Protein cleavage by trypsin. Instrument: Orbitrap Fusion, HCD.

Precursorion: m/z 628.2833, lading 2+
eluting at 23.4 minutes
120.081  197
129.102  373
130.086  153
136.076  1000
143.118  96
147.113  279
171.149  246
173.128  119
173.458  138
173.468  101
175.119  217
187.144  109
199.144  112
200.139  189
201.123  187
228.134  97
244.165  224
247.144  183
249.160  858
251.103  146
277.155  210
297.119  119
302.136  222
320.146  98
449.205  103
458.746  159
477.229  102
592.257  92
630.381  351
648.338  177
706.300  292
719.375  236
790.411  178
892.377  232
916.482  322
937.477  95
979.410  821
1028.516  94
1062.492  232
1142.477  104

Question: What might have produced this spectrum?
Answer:
* LYSWNDENSK [firm, 99%]

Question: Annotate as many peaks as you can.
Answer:
129.102 → y1-H2O+
130.086 → y1-NH3+
136.076 → imm. Y
147.113 → y1+
249.160 → a2+
251.103 → int YS
277.155 → b2+
477.229 → y4+
592.257 → y5+
706.300 → y6+
892.377 → y7+
979.410 → y8+
1142.477 → y9+